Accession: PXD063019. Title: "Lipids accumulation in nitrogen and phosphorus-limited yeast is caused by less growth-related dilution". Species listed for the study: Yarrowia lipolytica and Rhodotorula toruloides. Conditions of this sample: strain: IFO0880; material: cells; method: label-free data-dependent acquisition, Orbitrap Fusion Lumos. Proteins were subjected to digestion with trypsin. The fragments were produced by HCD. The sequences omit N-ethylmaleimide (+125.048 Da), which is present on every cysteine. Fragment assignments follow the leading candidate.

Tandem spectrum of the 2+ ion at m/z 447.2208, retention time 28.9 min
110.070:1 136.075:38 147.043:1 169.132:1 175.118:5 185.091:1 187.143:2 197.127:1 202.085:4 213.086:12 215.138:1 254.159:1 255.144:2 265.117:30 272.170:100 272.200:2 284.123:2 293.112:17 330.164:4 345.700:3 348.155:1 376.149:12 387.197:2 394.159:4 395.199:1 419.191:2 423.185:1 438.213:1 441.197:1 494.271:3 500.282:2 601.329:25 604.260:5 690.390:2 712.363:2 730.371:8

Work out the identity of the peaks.
- y1 +R, 175.12
- y2 +P, 272.17
- y3 +D, 387.20
- y4 +L, 500.28
- y5 +T, 601.33
- y6 +E, 730.37
- b2 +YE, 293.11
- b3 +T, 394.16
- y2-H2O, 254.16
- y2-NH3, 255.14
- y6-H2O, 712.36
- b3-H2O, 376.15
- b5-H2O, 604.26
- a2, 265.12
- precursor-H2O^2+, 438.21
- DP-CO internal, 185.09
- TL-CO internal, 187.14
- TL-H2O internal, 197.13
- DP internal, 213.09
- TL internal, 215.14
- TLD internal, 330.16
- Imm-Y, 136.08

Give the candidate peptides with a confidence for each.
1. YETLDPR (prob. 99%)

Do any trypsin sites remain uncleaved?
Missed cleavages: none.